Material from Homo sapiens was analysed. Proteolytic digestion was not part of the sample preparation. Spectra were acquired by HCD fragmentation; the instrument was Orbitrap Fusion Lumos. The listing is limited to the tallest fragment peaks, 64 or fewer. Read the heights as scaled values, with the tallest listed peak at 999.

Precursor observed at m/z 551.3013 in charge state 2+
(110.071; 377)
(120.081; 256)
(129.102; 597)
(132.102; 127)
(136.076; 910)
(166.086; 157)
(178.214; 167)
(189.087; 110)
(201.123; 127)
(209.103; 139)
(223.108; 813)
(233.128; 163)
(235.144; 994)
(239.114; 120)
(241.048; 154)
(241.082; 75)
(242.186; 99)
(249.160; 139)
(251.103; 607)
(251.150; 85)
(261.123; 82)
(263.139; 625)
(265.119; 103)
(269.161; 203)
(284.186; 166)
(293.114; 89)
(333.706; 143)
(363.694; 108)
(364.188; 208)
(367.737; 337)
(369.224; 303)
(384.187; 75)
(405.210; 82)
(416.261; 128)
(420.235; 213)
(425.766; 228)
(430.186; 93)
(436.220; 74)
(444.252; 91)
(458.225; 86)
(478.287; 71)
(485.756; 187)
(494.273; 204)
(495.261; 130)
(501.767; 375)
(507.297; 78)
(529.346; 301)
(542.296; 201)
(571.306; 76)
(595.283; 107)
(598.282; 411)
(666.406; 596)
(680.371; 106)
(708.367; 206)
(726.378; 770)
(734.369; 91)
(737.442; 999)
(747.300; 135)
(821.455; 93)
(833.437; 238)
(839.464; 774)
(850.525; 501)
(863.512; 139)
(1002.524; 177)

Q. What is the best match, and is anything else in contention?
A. VYIKDVDHL
Confidence: 0.99

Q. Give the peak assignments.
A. 110.071 -> imm H, 132.102 -> y1, 136.076 -> imm Y, 233.128 -> y4-18^2, 235.144 -> a2, 242.186 -> int IK, 251.150 -> y2-18, 263.139 -> b2, 269.161 -> y2, 363.694 -> y6^2, 384.187 -> y3, 420.235 -> y7^2, 458.225 -> int KDVD, 485.756 -> b8^2, 501.767 -> y8^2, 542.296 -> precursor-18^2, 598.282 -> y5, 708.367 -> y6-18, 726.378 -> y6, 821.455 -> y7-18, 833.437 -> b7, 839.464 -> y7, 1002.524 -> y8
Further peaks fit a co-eluting peptide: SYIAHLRQI [z=2] - 251.103 -> b2, 364.188 -> b3, 416.261 -> y3, 529.346 -> y4, 666.406 -> y5, 737.442 -> y6, 850.525 -> y7